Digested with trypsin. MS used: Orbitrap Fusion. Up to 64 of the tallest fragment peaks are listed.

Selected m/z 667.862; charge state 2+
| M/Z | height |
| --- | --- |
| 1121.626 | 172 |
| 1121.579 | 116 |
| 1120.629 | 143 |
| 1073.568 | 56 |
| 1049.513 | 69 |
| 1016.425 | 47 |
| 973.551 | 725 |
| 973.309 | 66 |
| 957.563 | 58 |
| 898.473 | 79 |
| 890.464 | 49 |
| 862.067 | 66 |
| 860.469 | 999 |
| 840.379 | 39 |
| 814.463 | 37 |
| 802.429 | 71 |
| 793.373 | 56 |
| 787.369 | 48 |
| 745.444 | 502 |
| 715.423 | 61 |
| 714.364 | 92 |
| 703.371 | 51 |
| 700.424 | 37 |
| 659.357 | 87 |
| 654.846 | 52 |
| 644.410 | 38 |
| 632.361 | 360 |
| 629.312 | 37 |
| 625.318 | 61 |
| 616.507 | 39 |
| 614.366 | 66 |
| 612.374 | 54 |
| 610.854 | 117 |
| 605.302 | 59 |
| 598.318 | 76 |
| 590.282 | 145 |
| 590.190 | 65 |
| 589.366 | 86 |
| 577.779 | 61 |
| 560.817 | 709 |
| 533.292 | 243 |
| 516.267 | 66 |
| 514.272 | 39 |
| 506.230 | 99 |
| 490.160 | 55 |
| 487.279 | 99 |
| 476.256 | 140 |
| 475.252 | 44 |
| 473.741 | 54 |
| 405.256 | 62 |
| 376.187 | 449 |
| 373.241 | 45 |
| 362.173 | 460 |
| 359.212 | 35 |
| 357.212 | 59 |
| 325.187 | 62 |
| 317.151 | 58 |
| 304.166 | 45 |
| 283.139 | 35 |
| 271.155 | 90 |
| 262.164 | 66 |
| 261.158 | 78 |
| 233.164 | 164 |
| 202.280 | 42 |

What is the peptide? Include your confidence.
DVFLDLVEKEK, 99%

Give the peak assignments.
internal FL-CO at 233.164 | internal FL at 261.158 | internal VEK at 357.212 | b(3) at 362.173 | internal FLD at 376.187 | b(4) at 475.252 | y(8)^2 at 487.279 | y(4)-NH3 at 516.267 | y(4) at 533.292 | y(9)^2 at 560.817 | b(5) at 590.282 | y(5) at 632.361 | precursor-NH3^2 at 659.357 | b(6) at 703.371 | y(6) at 745.444 | b(7) at 802.429 | y(7) at 860.469 | y(8) at 973.551 | y(9) at 1120.629 | y(9)+i at 1121.626

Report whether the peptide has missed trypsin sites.
It contains 1, located after K9.

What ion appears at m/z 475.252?
m/z 475.252 is b(4): the first 4 residues (DVFL), charge 1+.